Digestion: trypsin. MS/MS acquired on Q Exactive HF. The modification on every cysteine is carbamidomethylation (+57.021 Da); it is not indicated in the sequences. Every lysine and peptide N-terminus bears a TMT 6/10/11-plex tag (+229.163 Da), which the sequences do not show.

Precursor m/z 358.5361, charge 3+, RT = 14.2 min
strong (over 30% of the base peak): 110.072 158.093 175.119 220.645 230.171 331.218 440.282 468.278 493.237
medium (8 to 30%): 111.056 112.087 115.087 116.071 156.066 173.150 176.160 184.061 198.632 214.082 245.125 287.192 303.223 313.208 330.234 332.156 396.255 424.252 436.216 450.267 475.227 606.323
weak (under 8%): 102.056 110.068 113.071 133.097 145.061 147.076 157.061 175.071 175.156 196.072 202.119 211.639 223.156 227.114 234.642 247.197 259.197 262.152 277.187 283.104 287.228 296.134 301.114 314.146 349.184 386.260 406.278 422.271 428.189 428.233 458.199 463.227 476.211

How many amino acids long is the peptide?
Length: 8 residues.

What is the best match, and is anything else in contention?
THIGSSSR
Probability correct: 0.99

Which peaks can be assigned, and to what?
{"y1": 175.119, "y2": 262.152, "y3": 349.184, "y4": 436.216, "y5": 493.237, "y6": 606.323, "b1": 331.218, "b2": 468.278, "b2²⁺": 234.642, "y1-NH3": 158.093, "y2-NH3": 245.125, "y3-NH3": 332.156, "y5-H2O": 475.227, "y5-NH3": 476.211, "b2-H2O": 450.267, "a1": 303.223, "a2": 440.282, "GS internal": 145.061, "SS-CO internal": 147.076, "SS-H2O internal": 157.061, "SS internal": 175.071, "imm. H": 110.072, "imm. R-NH3": 112.087, "intact tag": 230.171}

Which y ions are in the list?
y1, y2, y3, y4, y5 and y6.

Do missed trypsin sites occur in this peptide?
The peptide contains none.

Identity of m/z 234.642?
m/z 234.642: b2²⁺, the first 2 residues (TH), charge 2+.